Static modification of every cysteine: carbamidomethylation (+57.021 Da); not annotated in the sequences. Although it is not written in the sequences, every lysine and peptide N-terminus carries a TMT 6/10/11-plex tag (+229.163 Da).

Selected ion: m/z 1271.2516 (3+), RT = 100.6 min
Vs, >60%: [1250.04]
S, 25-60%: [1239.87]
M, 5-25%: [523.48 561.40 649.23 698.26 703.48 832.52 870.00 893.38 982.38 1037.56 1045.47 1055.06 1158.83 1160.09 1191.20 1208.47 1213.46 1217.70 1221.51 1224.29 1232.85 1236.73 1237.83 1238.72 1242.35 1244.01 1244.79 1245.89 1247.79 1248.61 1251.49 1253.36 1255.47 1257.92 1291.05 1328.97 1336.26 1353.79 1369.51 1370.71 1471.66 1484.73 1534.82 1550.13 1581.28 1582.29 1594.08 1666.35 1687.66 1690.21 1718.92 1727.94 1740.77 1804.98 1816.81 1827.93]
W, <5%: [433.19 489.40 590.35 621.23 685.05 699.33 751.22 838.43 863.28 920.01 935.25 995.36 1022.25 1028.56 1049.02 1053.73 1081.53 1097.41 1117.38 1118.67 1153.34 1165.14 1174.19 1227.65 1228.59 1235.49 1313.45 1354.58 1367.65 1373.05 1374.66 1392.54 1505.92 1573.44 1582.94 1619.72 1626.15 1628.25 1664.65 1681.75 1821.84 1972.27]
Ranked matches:
#1 QAGYPFTEDMN[Deamidated]GFQQEGFGWMDM[Oxidation]TVHQGK, possible, 55%
#2 QAGYPFTEDMNGFQ[Deamidated]QEGFGWMDM[Oxidation]TVHQGK, unlikely, 25%
#3 QAGYPFTEDMNGFQQEGFGWMDM[Oxidation]TVHQGK isolated at M+1, unlikely, 10%
#4 QAGYPFTEDMNGFQQ[Deamidated]EGFGWMDM[Oxidation]TVHQGK, unlikely, 5%
From protein: Choline dehydrogenase, mitochondrial (Chdh, Q8BJ64) | Location: 210-238 | Species: Mus musculus
Fragment annotation, taking the likeliest candidate:
  1045.47 y7
  649.23 b4
  1718.92 b28++ or y28-H2O++
  1690.21 b27++
  561.40 y3
  1369.51 b10
  698.26 y4
  893.38 b6
  523.48 y7++
  1727.94 y28++
  1221.51 b9-NH3
  1582.29 y25++
  1816.81 b14
  1037.56 b16++
  621.23 a4
  1681.75 y12
  1626.15 b26++
  433.19 y2
  1664.65 y12-NH3
  699.33 y4 M+1

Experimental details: Organism of origin: Mus musculus. Digestion was done with trypsin. These are CID spectra acquired on Orbitrap Fusion Lumos. Fragments were measured at unit resolution, so match them within 0.5 m/z.